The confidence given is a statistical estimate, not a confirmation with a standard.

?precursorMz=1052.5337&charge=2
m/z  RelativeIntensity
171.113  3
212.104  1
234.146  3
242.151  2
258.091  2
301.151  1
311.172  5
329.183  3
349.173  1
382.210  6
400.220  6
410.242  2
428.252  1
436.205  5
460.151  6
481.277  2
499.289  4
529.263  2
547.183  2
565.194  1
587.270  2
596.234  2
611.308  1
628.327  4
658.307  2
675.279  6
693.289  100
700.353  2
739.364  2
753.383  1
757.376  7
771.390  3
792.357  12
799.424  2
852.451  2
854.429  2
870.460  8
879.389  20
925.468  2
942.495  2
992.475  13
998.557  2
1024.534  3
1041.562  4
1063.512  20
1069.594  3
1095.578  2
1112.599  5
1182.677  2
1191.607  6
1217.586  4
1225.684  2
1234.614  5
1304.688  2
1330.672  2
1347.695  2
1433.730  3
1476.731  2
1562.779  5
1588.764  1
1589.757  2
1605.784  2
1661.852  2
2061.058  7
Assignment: AVASAVEELK[+43.0058]ALSVPC[+57.0215]SDSK
How sure: 0.90
Also possible: -
Calculated mass: 2103.0518 Da
Mass error: +0.5 ppm
Explained intensity: 83%
Measured neutral mass: 2103.053 Da
Stretches of unproven order: A1-V2, S19-K20
What each peak is: 171.113: b2, 234.146: y2, 242.151: b3, 258.091: internal PC[+57.0215], 311.172: b4-H2O, 329.183: b4, 349.173: y3, 382.210: b5-H2O, 400.220: b5, 436.205: y4, 460.151: internal PC[+57.0215]SD, 481.277: b6-H2O, 499.289: b6, 547.183: internal PC[+57.0215]SDS, 596.234: y5, 628.327: b7, 675.279: y6-H2O, 693.289: y6, 739.364: b8-H2O, 757.376: b8, 792.357: y7, 852.451: b9-H2O, 870.460: b9, 879.389: y8, 992.475: y9, 1024.534: b10-NH3, 1041.562: b10, 1063.512: y10, 1095.578: b11-NH3, 1112.599: b11, 1217.586: y11-NH3, 1225.684: b12, 1234.614: y11, 1330.672: y12-NH3, 1347.695: y12, 1476.731: y13, 1588.764: y14-NH3, 1589.757: y14-NH3 isotope, 1605.784: y14

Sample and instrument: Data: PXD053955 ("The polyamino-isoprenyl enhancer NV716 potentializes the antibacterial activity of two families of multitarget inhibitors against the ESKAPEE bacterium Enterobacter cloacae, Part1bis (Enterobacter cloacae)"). The origin of the sample is Enterobacter cloacae. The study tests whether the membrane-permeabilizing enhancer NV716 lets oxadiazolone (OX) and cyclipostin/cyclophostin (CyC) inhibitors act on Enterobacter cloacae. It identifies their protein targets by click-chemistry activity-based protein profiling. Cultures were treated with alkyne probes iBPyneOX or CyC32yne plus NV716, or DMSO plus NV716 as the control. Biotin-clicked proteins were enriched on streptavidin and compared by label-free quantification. Recorded for this sample: strain: ATCC 23355; material: cell lysate; extract: streptavidin enrichment of click-labelled proteins. enzyme=trypsin. For these measurements the instrument was Q Exactive Plus. Fragment peaks have been charge-reduced to 1+ wherever their charge could be determined.